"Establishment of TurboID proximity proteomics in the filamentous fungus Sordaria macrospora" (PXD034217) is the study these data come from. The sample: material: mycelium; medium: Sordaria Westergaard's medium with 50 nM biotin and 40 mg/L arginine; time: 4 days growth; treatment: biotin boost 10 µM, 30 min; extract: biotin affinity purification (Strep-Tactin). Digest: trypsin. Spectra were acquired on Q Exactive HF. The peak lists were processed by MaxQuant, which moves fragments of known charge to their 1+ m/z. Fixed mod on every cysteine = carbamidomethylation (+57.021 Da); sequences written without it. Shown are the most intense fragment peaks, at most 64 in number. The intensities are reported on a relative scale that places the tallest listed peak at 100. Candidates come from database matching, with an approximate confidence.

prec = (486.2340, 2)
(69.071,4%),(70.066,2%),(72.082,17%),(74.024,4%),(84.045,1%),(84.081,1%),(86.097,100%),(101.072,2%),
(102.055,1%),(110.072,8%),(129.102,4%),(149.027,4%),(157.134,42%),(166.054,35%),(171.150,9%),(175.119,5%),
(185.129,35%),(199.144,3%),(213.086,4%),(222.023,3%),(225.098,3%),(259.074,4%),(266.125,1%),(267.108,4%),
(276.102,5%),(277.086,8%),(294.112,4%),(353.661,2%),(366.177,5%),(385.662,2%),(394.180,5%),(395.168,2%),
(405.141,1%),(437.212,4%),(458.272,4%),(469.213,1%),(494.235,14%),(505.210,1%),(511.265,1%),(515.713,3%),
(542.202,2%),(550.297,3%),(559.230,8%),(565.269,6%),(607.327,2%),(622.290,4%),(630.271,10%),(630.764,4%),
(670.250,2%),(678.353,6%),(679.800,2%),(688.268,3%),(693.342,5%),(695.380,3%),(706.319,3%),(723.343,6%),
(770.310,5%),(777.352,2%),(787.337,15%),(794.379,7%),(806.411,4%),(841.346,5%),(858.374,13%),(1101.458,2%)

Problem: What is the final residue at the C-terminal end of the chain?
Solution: Methionine, i.e. M.

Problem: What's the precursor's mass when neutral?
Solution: In daltons, 970.453, from (m/z − 1.00728) × 2.

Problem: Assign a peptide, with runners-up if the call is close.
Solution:
1. IAVEHGAQM(ox) (99%)

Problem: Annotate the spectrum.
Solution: imm. V at 72.082; imm. E-H2O at 84.045; imm. L/I at 86.097; imm. Q at 101.072; imm. E at 102.055; imm. H at 110.072; a2 at 157.134; y1 at 166.054; b2 at 185.129; internal HGA at 266.125; internal EH at 267.108; y2-H2O at 276.102; y2-NH3 at 277.086; y2 at 294.112; internal VEH at 366.177; y7-NH3++ at 385.662; y7++ at 394.180; internal EHGA at 395.168; y4-NH3 at 405.141; internal AVEH at 437.212; y5-NH3 at 542.202; b5 at 550.297; y5 at 559.230; b6 at 607.327; y6-H2O at 670.250; b7 at 678.353; y6 at 688.268; y7-CH4SO at 723.343; y7-NH3 at 770.310; y7 at 787.337; y8-CH4SO at 794.379; b8 at 806.411; y8-NH3 at 841.346; y8 at 858.374